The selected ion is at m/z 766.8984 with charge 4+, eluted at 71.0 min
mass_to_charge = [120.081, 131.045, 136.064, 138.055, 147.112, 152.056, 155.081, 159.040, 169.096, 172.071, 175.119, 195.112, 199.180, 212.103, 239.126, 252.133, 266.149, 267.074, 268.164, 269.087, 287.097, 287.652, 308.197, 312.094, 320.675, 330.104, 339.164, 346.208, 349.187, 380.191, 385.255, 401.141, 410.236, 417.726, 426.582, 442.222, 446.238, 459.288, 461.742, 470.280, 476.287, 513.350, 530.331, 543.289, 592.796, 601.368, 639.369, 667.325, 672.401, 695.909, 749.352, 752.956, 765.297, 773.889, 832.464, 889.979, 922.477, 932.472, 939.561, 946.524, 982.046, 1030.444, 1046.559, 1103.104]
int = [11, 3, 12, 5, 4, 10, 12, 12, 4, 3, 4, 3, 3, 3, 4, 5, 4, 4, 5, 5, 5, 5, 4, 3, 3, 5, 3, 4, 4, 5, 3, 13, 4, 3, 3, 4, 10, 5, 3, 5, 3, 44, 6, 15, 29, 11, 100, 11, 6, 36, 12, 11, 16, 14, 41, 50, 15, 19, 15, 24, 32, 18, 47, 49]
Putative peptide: (+43.01)-DGNASGTTLLEALDC(+57.02)ILPPTRPTDKPLR (possible)
Neutral mass: 3063.564 Da
Marked peaks:
131.045: a1
159.040: b1
172.071: int(GN)
175.119: y1
195.112: int(PP)
308.197: int(LPP)
312.094: b3-H2O
330.104: b3
385.255: y3
401.141: b4
426.582: y11+++
513.350: y4
639.369: y11++
695.909: y12++
832.464: y14++
889.979: y15++
946.524: y16++
982.046: y17++
1046.559: y18++
1103.104: y19++

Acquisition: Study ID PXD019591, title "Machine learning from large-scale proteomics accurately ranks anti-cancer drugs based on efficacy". The biological material was derived from Homo sapiens. Experimental condition: material: cancer cell line. The protease used was trypsin. Acquisition instrument: Q Exactive Plus.